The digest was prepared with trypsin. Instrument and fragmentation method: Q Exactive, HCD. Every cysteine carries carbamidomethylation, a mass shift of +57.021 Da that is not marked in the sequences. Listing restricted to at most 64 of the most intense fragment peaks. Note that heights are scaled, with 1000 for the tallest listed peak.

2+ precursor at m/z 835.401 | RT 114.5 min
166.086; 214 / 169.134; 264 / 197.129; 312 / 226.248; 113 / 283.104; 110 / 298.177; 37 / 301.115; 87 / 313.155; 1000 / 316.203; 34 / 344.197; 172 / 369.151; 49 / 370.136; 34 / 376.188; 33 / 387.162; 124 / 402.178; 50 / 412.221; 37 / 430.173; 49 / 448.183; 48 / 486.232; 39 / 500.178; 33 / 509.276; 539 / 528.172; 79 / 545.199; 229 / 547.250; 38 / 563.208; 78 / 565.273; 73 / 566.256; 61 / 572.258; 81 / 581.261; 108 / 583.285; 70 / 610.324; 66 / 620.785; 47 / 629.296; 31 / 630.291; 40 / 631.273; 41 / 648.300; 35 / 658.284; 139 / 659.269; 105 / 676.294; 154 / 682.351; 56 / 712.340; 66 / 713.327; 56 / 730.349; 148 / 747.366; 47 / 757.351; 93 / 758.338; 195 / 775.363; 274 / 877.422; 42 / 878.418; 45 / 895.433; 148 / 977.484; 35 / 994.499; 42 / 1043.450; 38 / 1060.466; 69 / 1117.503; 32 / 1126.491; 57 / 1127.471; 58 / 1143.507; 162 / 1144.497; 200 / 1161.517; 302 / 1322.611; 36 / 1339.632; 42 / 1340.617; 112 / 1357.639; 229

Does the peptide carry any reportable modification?
No.

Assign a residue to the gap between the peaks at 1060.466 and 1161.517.
Taking the difference yields 101.051, in agreement with threonine (T), residue mass 101.048.

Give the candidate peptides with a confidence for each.
EGNFDLVGNNTPVFF
Confidence: 0.99
Next best: nothing close

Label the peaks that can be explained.
166.086 is y1; 169.134 is internal PV-CO; 197.129 is internal PV; 283.104 is b3-H2O; 298.177 is internal TPV; 301.115 is b3; 313.155 is y2; 344.197 is internal PVF; 376.188 is internal FDL; 387.162 is internal GNNT; 412.221 is y3; 430.173 is b4-H2O; 448.183 is b4; 509.276 is y4; 545.199 is b5-H2O; 563.208 is b5; 610.324 is y5; 648.300 is a6; 658.284 is b6-H2O; 659.269 is b6-NH3; 676.294 is b6; 747.366 is a7; 757.351 is b7-H2O; 758.338 is b7-NH3; 775.363 is b7; 877.422 is y8-H2O; 878.418 is y8-H2O 13C; 895.433 is y8; 994.499 is y9; 1043.450 is b10-NH3; 1060.466 is b10; 1143.507 is b11-H2O; 1144.497 is b11-NH3; 1161.517 is b11; 1339.632 is b13-H2O; 1340.617 is b13-NH3; 1357.639 is b13

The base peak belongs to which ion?
At m/z 313.155 the ion is y2, which denotes the last 2 residues (FF), charge 1+.

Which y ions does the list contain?
y1, y2, y3, y4, y5, y8 and y9.